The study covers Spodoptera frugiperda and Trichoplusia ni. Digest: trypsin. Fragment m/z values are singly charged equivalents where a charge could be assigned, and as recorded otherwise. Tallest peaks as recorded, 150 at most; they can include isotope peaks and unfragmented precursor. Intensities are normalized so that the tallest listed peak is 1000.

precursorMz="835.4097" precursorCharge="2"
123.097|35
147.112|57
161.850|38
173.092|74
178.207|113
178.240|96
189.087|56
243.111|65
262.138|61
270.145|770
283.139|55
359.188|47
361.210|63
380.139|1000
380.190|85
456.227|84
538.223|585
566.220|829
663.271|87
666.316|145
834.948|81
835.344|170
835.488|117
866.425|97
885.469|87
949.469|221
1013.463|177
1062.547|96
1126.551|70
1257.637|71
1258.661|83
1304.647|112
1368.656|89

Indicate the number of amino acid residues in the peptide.
16 amino acid residues.

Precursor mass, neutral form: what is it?
The neutral mass is 1668.805 Da, from (m/z − 1.00728) × 2.

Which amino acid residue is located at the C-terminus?
K (lysine).

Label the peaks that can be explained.
y1 = 147.112 | b2 = 189.087 | y2 = 262.138 | b4 = 359.188 | y3 = 361.210 | y6 = 666.316 | y8 = 866.425 | y9-64 = 949.469 | y9 = 1013.463 | y10-64 = 1062.547 | y10 = 1126.551 | y13-64 = 1304.647 | y13 = 1368.656

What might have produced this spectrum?
#1 STIGGQIM(ox)SLTGM(ox)VDK, probability 99%

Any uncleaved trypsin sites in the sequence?
No missed cleavages.

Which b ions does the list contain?
b2 and b4.